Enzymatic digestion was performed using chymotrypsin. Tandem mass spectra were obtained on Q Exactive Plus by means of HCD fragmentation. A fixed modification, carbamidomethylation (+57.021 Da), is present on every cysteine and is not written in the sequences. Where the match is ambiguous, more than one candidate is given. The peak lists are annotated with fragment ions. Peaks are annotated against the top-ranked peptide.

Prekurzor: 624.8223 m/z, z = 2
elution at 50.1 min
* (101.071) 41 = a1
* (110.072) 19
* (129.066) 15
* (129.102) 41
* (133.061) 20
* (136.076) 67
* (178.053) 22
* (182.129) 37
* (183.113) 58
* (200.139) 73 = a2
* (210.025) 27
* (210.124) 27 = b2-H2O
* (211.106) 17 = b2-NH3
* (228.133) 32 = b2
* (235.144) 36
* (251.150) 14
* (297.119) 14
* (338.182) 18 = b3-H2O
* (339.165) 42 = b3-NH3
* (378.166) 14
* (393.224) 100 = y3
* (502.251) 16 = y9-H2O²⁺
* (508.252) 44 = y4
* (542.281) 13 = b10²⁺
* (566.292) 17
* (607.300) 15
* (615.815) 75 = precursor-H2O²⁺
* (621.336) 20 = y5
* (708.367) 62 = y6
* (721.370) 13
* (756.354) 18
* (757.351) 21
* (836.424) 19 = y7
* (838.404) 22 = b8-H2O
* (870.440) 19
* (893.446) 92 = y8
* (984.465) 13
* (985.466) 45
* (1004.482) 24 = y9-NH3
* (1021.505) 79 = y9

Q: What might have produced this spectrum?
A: QVQGQSIDARF
Estimated confidence: confident